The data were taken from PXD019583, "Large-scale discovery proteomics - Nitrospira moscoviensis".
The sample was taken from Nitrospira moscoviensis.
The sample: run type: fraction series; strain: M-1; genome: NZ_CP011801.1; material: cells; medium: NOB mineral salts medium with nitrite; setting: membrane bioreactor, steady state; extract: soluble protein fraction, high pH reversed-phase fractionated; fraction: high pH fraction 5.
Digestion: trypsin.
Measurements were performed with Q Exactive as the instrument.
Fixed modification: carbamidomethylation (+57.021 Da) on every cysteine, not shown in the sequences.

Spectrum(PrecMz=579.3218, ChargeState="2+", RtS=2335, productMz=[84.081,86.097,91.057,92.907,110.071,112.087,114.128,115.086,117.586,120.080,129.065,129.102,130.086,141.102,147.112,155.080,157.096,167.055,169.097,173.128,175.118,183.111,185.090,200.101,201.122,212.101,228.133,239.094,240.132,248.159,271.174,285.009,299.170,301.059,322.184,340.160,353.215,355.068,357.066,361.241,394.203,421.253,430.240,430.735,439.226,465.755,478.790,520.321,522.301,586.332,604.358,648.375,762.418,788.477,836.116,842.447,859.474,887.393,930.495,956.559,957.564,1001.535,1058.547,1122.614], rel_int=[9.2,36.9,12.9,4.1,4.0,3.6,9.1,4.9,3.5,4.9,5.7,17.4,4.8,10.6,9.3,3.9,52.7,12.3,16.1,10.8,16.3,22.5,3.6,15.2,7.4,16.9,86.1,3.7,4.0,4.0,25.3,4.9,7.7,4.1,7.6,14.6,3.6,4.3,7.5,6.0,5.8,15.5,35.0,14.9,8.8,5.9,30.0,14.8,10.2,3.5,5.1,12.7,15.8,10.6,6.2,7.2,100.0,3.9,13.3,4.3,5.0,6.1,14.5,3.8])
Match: VGAAPNQVVFR
Match probability: 99%
Modifications: none; Monoisotopic mass: 1156.6353 Da; Error: -5.4 ppm; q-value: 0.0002; Protein match: GspL periplasmic domain-containing protein (NITMOv2_2113, A0A0K2GC50); Neutral mass: 1156.629 Da
Peak assignments: 175.118 (y1 +R) | 322.184 (y2 +F) | 421.253 (y3 +V) | 520.321 (y4 +V) | 648.375 (y5 +Q) | 762.418 (y6 +N) | 859.474 (y7 +P) | 430.240 (y7^2) | 465.755 (y8^2 +A) | 157.096 (b2 +VG) | 228.133 (b3 +A) | 299.170 (b4 +A) | 842.447 (y7-NH3) | 129.102 (a2) | 271.174 (a4) | 129.065 (internal GA) | 141.102 (internal AP-CO) | 169.097 (internal AP) | 200.101 (internal GAA) | 212.101 (internal PN) | 240.132 (internal AAP) | 340.160 (internal PNQ) | 439.226 (internal PNQV) | 112.087 (immonium R-NH3) | 120.080 (immonium F)